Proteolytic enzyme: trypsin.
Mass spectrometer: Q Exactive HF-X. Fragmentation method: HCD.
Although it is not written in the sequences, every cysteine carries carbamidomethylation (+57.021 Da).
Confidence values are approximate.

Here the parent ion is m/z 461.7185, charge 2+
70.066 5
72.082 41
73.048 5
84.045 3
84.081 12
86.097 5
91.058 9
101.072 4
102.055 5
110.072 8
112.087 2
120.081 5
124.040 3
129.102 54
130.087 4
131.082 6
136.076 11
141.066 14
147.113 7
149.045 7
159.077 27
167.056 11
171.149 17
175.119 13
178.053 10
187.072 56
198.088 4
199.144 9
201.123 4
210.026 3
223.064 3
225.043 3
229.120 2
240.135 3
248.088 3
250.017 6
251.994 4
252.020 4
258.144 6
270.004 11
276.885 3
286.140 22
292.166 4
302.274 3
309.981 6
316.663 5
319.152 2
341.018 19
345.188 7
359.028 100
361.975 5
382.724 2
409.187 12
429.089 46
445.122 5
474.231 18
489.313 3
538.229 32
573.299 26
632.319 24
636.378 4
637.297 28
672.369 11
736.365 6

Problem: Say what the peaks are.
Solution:
| m/z | ion |
|---|---|
| 175.119 | y1 +R |
| 409.187 | y3 +SM(ox) |
| 538.229 | y4 +E |
| 637.297 | y5 +V |
| 319.152 | y5++ |
| 736.365 | y6 +V |
| 187.072 | b2 +GE |
| 286.140 | b3 +V |
| 345.188 | y3-CH4SO |
| 474.231 | y4-CH4SO |
| 573.299 | y5-CH4SO |
| 672.369 | y6-CH4SO |
| 159.077 | a2 |
| 258.144 | a3 |
| 72.082 | Imm-V |
| 84.045 | Imm-E-H2O |
| 102.055 | Imm-E |
| 112.087 | Imm-R-NH3 |

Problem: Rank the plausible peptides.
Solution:
- GEVVESM(ox)R (confidence 99%)